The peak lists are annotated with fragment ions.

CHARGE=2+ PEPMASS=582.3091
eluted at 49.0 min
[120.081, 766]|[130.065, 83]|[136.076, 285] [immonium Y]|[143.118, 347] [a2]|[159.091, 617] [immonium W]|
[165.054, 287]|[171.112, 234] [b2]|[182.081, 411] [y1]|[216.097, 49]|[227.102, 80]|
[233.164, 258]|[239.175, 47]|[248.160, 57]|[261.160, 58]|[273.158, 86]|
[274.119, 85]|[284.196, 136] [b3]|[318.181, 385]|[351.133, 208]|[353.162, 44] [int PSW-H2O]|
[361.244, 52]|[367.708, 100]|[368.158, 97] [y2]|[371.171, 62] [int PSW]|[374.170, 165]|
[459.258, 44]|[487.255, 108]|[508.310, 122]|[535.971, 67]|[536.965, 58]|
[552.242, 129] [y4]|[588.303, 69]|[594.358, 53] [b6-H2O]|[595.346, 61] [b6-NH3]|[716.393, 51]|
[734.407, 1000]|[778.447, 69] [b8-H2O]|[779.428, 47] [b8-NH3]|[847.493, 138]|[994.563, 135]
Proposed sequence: IGILNTPSWY (confident, 99%)
Mods: none; Chemical formula: C56H82N12O15; Monoisotopic mass: 1162.6023 Da; Error: +1.2 ppm; Share of listed intensity explained: 36%; Cleavages seen: 5 of 9

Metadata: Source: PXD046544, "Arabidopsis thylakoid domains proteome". The origin of the sample is Arabidopsis thaliana. Conditions of this sample: strain: Col-0; genotype: wild type; material: thylakoid grana fraction. The proteins underwent trypsin digestion. The peptide ions were fragmented by HCD; the mass spectrometer was Q Exactive.